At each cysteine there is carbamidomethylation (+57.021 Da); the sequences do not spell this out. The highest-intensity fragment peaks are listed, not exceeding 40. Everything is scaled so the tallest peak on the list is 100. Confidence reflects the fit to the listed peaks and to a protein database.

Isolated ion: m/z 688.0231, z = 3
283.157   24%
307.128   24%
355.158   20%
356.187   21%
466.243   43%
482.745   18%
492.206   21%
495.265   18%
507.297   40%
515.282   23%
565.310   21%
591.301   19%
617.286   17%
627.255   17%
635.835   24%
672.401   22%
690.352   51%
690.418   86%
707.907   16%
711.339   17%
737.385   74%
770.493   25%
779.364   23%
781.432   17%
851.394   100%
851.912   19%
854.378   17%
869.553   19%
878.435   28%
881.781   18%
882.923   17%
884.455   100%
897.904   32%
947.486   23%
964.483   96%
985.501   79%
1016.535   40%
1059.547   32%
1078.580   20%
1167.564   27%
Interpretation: HSQLVNDGLLTFTENFVK
P(correct): 90%
Modifications: none; Elemental formula: C93H144N24O29; Calculated mass: 2061.0531 Da; Precursor error: -2.7 ppm; Explained intensity: 48%; Bonds covered: 8 of 17; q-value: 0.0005; Stretches of unproven order: H1-L4, N6-G8, T13-E14, N15-K18
Peak labels:
| m/z | ion |
|---|---|
| 283.16 | b5^2 |
| 466.24 | b4 |
| 482.75 | b9^2 |
| 492.21 | internal FTEN |
| 507.30 | y4 |
| 565.31 | b5 |
| 737.39 | y6 |
| 851.39 | b8 |
| 884.46 | y7 |
| 964.48 | b9 |
| 985.50 | y8 |
| 1059.55 | b10-H2O |

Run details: Derived from Arabidopsis thaliana. Experimental condition: extract: IgG bead affinity purification, in-gel tryptic digest. Protein digestion was performed with trypsin. Source instrument: maXis.